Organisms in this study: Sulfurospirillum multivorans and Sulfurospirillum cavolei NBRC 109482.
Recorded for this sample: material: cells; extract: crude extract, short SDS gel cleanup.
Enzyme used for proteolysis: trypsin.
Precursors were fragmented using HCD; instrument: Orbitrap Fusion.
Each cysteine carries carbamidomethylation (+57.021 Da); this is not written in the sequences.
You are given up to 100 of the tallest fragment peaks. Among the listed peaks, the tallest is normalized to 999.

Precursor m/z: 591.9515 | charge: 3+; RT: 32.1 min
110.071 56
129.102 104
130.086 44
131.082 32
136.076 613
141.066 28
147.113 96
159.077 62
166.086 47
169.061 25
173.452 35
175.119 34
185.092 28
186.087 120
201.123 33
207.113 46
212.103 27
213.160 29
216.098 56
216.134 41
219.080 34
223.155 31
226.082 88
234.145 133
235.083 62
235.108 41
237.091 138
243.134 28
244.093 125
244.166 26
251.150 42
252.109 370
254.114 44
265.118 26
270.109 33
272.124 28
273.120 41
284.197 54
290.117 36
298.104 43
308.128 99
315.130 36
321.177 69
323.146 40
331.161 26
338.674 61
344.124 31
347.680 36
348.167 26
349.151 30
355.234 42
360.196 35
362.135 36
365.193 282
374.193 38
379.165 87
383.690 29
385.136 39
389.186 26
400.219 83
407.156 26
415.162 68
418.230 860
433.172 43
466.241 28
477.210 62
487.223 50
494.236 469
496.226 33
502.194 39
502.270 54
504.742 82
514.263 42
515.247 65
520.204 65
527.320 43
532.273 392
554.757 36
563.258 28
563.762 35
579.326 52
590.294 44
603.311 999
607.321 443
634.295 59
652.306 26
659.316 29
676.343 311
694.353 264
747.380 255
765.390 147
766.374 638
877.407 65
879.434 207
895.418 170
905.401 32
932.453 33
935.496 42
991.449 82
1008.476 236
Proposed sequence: NHIEISANEYANPSSK
Match probability: 0.99
Could also be: n/a
Modifications: none | Elemental formula: C75H116N22O28 | Bond coverage: 14 of 15 | Precursor neutral mass: 1772.833 Da | Residues the ladder does not order: N1-H2
Matched peaks: {"110.071": "immonium H", "129.102": "y_1-H2O", "130.086": "y_1-NH3", "131.082": "internal SA-CO", "136.076": "immonium Y", "141.066": "internal SA-H2O", "147.113": "y_1", "159.077": "internal SA", "185.092": "internal PS", "186.087": "internal AN", "201.123": "internal IS", "207.113": "internal YA-CO", "212.103": "internal NP", "216.098": "internal NE-CO", "216.134": "y_2-H2O", "223.155": "internal HI-CO", "226.082": "internal NE-H2O", "234.145": "y_2", "235.083": "b_2-NH3", "235.108": "internal YA", "243.134": "internal IE", "244.093": "internal NE", "251.150": "internal HI", "252.109": "b_2", "254.114": "internal PSS-H2O", "272.124": "internal PSS", "273.120": "internal SAN", "315.130": "internal ANE", "321.177": "y_3", "338.674": "b_6-H2O++", "347.680": "b_6++", "348.167": "b_3-NH3", "349.151": "internal YAN", "365.193": "b_3", "374.193": "b_7-H2O++", "383.690": "y_7++", "400.219": "y_4-H2O", "407.156": "internal NEY", "418.230": "y_4", "466.241": "a_4", "477.210": "b_4-NH3", "494.236": "b_4", "496.226": "b_9-NH3++", "504.742": "b_9++", "514.263": "y_5-H2O", "515.247": "y_5-NH3", "532.273": "y_5", "579.326": "a_5", "590.294": "b_5-NH3", "603.311": "y_6", "607.321": "b_5", "676.343": "b_6-H2O", "694.353": "b_6", "747.380": "b_7-H2O", "765.390": "b_7", "766.374": "y_7", "877.407": "y_8-H2O", "879.434": "b_8", "895.418": "y_8", "991.449": "b_9-NH3", "1008.476": "b_9"}